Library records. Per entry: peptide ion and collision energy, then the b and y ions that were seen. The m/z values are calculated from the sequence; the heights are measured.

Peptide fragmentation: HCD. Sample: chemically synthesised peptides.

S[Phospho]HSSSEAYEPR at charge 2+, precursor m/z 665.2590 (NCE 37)
BEGIN PEAKS
• 175.119 0.220 <y1>
• 272.172 1.000 <y2>
• 305.065 0.240 <b2>
• 392.097 0.040 <b3>
• 401.214 0.110 <y3>
• 564.278 0.180 <y4>
• 581.760 0.020 <y10^2>
• 635.315 0.370 <y5>
• 764.357 0.180 <y6>
• 851.389 0.320 <y7>
• 938.421 0.620 <y8>
• 1025.453 0.710 <y9>
END PEAKS

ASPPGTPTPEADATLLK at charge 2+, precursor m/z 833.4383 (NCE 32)
BEGIN PEAKS
• 147.113 0.050 <y1>
• 256.129 0.030 <b3>
• 260.197 0.060 <y2>
• 353.182 0.090 <b4>
• 373.281 0.020 <y3>
• 474.329 0.010 <y4>
• 479.266 0.020 <y9^2>
• 511.251 0.040 <b6>
• 545.366 0.050 <y5>
• 578.316 0.010 <y11^2>
• 705.877 0.060 <y14^2>
• 731.430 0.010 <y7>
• 754.404 1.000 <y15^2>
• 957.525 0.060 <y9>
• 1155.626 0.200 <y11>
• 1256.673 0.010 <y12>
• 1313.695 0.030 <y13>
• 1410.747 0.090 <y14>
END PEAKS

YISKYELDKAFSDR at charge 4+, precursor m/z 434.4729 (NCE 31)
BEGIN PEAKS
• 175.119 0.260 <y1>
• 262.627 0.040 <y4^2>
• 277.155 0.080 <b2>
• 290.146 0.050 <y2>
• 298.145 0.040 <y5^2>
• 362.193 0.190 <y6^2>
• 377.178 0.380 <y3>
• 415.203 0.010 <y10^3>
• 419.706 0.130 <y7^2>
• 457.902 0.160 <y11^3>
• 476.248 0.270 <y8^2>
• 486.912 0.560 <y12^3>
• 492.282 0.030 <b4>
• 524.246 0.670 <y4>
• 524.607 0.250 <y13^3>
• 540.770 0.240 <y9^2>
• 595.283 0.680 <y5>
• 622.301 1.000 <y10^2>
• 686.349 0.180 <y11^2>
• 723.378 0.150 <y6>
• 729.865 0.360 <y12^2>
• 838.405 0.150 <y7>
• 951.489 0.100 <y8>
• 1080.532 0.040 <y9>
• 1243.595 0.030 <y10>
END PEAKS

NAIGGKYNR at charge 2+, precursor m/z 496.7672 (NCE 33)
BEGIN PEAKS
• 175.119 0.110 <y1>
• 186.087 0.400 <b2>
• 289.162 0.020 <y2>
• 299.171 0.180 <b3>
• 347.685 0.120 <y6^2>
• 404.227 0.280 <y7^2>
• 439.746 0.100 <y8^2>
• 452.225 0.080 <y3>
• 637.342 0.120 <y5>
• 694.363 1.000 <y6>
• 807.447 0.320 <y7>
END PEAKS

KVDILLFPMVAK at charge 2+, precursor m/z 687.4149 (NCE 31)
BEGIN PEAKS
• 147.113 0.514 <y1>
• 218.150 0.628 <y2>
• 228.171 0.171 <b2>
• 317.218 0.286 <y3>
• 343.198 0.371 <b3>
• 456.282 0.286 <b4>
• 463.789 0.171 <b8^2>
• 545.312 1.000 <y5>
• 569.366 0.171 <b5>
• 682.450 0.371 <b6>
• 692.380 0.628 <y6>
• 805.464 0.428 <y7>
• 829.518 0.571 <b7>
• 918.548 0.457 <y8>
• 1031.632 0.200 <y9>
• 1057.611 0.314 <b9>
• 1146.659 0.571 <y10>
• 1156.680 0.257 <b10>
• 1227.717 0.057 <b11>
• 1245.728 0.171 <y11>
END PEAKS

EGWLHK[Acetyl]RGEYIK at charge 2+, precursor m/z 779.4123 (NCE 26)
BEGIN PEAKS
• 147.113 0.180 <y1>
• 260.197 0.080 <y2>
• 423.260 0.160 <y3>
• 536.799 0.060 <y8^2>
• 568.286 0.180 <b9^2>
• 593.341 0.100 <y9^2>
• 649.817 1.000 <b10^2>
• 706.359 0.710 <b11^2>
• 714.891 0.310 <y11^2>
• 935.531 0.090 <y7>
• 1072.590 0.220 <y8>
• 1135.564 0.080 <b9>
• 1298.628 0.190 <b10>
• 1411.712 0.150 <b11>
END PEAKS

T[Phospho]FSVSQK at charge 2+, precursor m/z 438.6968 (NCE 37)
BEGIN PEAKS
• 147.113 0.600 <y1>
• 275.171 0.160 <y2>
• 362.203 1.000 <y3>
• 461.272 0.140 <y4>
• 548.304 0.330 <y5>
• 695.372 0.090 <y6>
END PEAKS

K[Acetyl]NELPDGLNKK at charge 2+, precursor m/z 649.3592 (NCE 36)
BEGIN PEAKS
• 147.113 0.070 <y1>
• 275.208 0.090 <y2>
• 285.156 0.690 <b2>
• 389.251 0.190 <y3>
• 414.198 0.800 <b3>
• 502.335 0.040 <y4>
• 527.282 0.060 <b4>
• 559.356 0.410 <y5>
• 674.383 0.080 <y6>
• 771.436 1.000 <y7>
• 884.520 0.200 <y8>
• 1013.563 0.130 <y9>
• 1127.605 0.110 <y10>
END PEAKS

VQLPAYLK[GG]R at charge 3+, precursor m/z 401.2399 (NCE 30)
BEGIN PEAKS
• 175.119 0.390 <y1>
• 228.134 0.790 <b2>
• 265.674 0.070 <y3^2>
• 341.218 0.380 <b3>
• 347.206 0.040 <y4^2>
• 417.257 0.970 <y2>
• 431.251 0.440 <y6^2>
• 438.271 0.080 <b4>
• 487.793 0.050 <y7^2>
• 509.308 0.210 <b5>
• 530.341 1.000 <y3>
• 672.372 0.060 <b6>
• 693.404 0.680 <y4>
• 764.441 0.410 <y5>
• 861.494 0.360 <y6>
END PEAKS

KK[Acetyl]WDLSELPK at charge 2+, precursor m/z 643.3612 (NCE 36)
BEGIN PEAKS
• 147.113 0.170 <y1>
• 244.166 1.000 <y2>
• 299.208 0.150 <b2>
• 357.250 0.120 <y3>
• 485.287 0.050 <b3>
• 486.292 0.030 <y4>
• 573.324 0.050 <y5>
• 600.314 0.070 <b4>
• 686.408 0.070 <y6>
• 713.398 0.070 <b5>
• 800.430 0.040 <b6>
• 801.435 0.080 <y7>
• 929.473 0.140 <b7>
• 987.515 0.170 <y8>
• 1042.557 0.080 <b8>
• 1157.620 0.060 <y9>
END PEAKS

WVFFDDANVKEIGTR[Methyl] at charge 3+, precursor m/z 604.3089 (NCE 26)
BEGIN PEAKS
• 286.155 0.130 <b2>
• 347.204 0.020 <y3>
• 433.223 0.020 <b3>
• 460.288 0.010 <y4>
• 501.291 0.040 <y9^2>
• 558.804 0.050 <y10^2>
• 589.330 0.040 <y5>
• 616.318 0.090 <y11^2>
• 689.852 0.210 <y12^2>
• 717.425 0.030 <y6>
• 763.386 1.000 <y13^2>
• 812.920 0.120 <y14^2>
• 930.537 0.010 <y8>
END PEAKS

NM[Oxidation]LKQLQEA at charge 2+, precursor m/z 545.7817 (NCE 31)
BEGIN PEAKS
• 219.098 0.157 <y2>
• 262.086 1.000 <b2>
• 316.165 0.057 <b5^2>
• 347.156 0.071 <y3>
• 372.707 0.143 <b6^2>
• 375.170 0.286 <b3>
• 436.737 0.114 <b7^2>
• 501.258 0.043 <b8^2>
• 503.265 0.129 <b4>
• 631.323 0.414 <b5>
• 716.394 0.257 <y6>
• 744.407 0.457 <b6>
• 829.478 0.300 <y7>
• 872.466 0.243 <b7>
END PEAKS

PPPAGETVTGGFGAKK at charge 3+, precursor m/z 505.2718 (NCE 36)
BEGIN PEAKS
• 147.113 0.110 <y1>
• 195.113 0.070 <b2>
• 275.208 0.220 <y2>
• 275.671 0.050 <y5^2>
• 304.182 0.060 <y6^2>
• 332.692 0.130 <y7^2>
• 346.245 0.080 <y3>
• 363.203 0.130 <b4>
• 383.216 0.190 <y8^2>
• 403.266 0.290 <y4>
• 420.224 0.230 <b5>
• 549.267 0.510 <b6>
• 607.356 0.240 <y6>
• 650.314 0.670 <b7>
• 660.351 0.070 <y14^2>
• 664.378 0.810 <y7>
• 708.878 0.080 <y15^2>
• 749.383 0.130 <b8>
• 765.425 1.000 <y8>
• 864.494 0.110 <y9>
• 965.541 0.040 <y10>
• 1151.605 0.030 <y12>
• 1222.643 0.010 <y13>
END PEAKS

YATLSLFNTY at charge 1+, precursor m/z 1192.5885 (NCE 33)
BEGIN PEAKS
• 182.081 0.067 <y1>
• 235.108 0.383 <b2>
• 283.129 0.250 <y2>
• 336.155 1.000 <b3>
• 397.172 0.150 <y3>
• 449.239 0.233 <b4>
• 536.271 0.383 <b5>
• 544.240 0.083 <y4>
• 649.356 0.167 <b6>
• 796.424 0.083 <b7>
• 1011.515 0.083 <b9>
END PEAKS